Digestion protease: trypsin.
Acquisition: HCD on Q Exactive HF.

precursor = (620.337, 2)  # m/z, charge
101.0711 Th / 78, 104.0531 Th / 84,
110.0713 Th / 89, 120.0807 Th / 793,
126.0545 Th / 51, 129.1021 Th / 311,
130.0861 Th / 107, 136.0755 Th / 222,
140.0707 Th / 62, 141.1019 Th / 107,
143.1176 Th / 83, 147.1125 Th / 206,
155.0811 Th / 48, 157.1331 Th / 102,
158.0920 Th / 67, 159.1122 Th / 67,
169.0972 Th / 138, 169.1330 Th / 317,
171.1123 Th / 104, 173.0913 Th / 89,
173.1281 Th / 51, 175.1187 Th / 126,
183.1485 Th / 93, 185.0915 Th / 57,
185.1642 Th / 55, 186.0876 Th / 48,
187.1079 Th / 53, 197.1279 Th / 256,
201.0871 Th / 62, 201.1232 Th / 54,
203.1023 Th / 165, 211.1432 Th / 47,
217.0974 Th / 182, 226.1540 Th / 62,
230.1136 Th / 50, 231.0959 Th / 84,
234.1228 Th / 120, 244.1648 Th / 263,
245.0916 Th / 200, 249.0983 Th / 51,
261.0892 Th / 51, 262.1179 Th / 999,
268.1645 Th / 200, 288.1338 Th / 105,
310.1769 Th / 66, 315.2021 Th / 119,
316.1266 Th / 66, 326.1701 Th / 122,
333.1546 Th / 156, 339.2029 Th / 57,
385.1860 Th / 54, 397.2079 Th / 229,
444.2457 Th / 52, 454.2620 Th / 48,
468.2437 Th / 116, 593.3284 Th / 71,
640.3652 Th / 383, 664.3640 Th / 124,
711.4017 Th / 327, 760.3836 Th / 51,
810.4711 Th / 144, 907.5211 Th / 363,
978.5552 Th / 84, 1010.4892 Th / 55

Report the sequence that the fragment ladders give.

At charge 2+, a precursor m/z of 620.337 gives a neutral mass of 1238.659 Da.

y series (read from the C-terminus; start 19.018, water plus a proton):
y1 147.1125: +128.0947 = K
y2 244.1648: +97.0523 = P
y3 315.2021: +71.0373 = A
y4 444.2457: +129.0436 = E
y6 640.3652: +196.1195 = a gap that could be P + V
y7 711.4017: +71.0365 = A
y8 810.4711: +99.0694 = V
y9 907.5211: +97.0500 = P
y10 978.5552: +71.0341 = A
From the final y ion to the full peptide (MH+): 261.11 = a gap that could be F + N

Reading the b ions from the N-terminus, with a proton (1.007) as the start:
b2 262.1179: +261.1106 = a gap that could be F + N
b3 333.1546: +71.0367 = A

The steps fix [gap 261.1106]APVA[gap 196.1195]EAPK, where a mass stands for residues that they leave open.

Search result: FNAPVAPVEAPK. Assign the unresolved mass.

FN weighs 261.111, for the gap of 261.1106.
PV weighs 196.121, for the gap of 196.1195.
Its calculated mass is 1238.666 Da, and the precursor gives 1238.659.

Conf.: 99%
Assigned peaks:
120.0807 immonium F
129.1021 y1-H2O
130.0861 y1-NH3
141.1019 int AP-CO
143.1176 int VA-CO
147.1125 y1
158.0920 int NA-CO
169.0972 int AP
169.1330 int PV-CO
171.1123 int VA
173.0913 int EA-CO
186.0876 int NA
197.1279 int PV
201.0871 int EA
226.1540 y2-H2O
234.1228 a2
244.1648 y2
245.0916 b2-NH3
262.1179 b2
268.1645 int APV
315.2021 y3
316.1266 b3-NH3
326.1701 int PVE
333.1546 b3
339.2029 int APVA
397.2079 int APVE
444.2457 y4
454.2620 y9++
593.3284 int PVAPVE
640.3652 y6
711.4017 y7
810.4711 y8
907.5211 y9
978.5552 y10